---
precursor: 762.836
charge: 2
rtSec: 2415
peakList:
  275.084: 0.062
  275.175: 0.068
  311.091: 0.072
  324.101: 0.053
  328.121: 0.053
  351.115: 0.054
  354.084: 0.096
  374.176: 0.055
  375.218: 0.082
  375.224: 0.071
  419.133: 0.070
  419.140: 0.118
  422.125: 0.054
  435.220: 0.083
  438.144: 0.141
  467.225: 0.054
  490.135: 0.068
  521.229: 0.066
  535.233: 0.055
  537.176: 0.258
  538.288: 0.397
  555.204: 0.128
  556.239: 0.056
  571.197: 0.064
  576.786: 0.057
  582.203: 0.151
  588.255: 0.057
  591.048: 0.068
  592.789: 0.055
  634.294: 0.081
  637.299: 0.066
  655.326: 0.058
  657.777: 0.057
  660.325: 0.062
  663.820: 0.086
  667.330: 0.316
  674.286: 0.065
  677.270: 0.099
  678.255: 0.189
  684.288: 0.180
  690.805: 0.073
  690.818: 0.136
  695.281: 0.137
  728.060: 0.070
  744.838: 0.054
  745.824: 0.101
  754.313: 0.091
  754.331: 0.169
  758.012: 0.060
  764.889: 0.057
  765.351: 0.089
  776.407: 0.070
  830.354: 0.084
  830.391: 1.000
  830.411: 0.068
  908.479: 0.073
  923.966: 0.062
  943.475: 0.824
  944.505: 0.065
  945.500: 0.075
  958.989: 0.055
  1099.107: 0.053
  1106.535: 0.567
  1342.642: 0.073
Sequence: GSNC[+57.0215]YIYEYDLK (99%)
Protein match: Methionine aminopeptidase (NEF87_004454, A0ABY6I018)
Position in protein: 242-253
Protein's organism: Candidatus Lokiarchaeum
Stretches of unproven order: G1-S2, N3-C4, D10-K12
Peaks accounted for: 324.101 internal-C[+57.0215]Y, 375.224 y3, 419.133 b4, 438.144 internal-NC[+57.0215]Y, 538.288 y4, 582.203 b5, 667.330 y5, 677.270 b6-H2O, 678.255 b6-NH3, 690.805 y10^2, 695.281 b6, 754.331 prec-NH3^2, 830.391 y6, 943.475 y7, 1106.535 y8

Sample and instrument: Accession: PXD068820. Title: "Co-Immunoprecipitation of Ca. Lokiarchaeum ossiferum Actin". The sample originates from Candidatus Lokiarchaeum ossiferum. Conditions of this sample: material: formaldehyde-crosslinked cell lysate; treatment: IgG beads (control); extract: immunoprecipitation, on-bead digest. Enzymatic digestion was performed using trypsin. Spectra were acquired on timsTOF HT.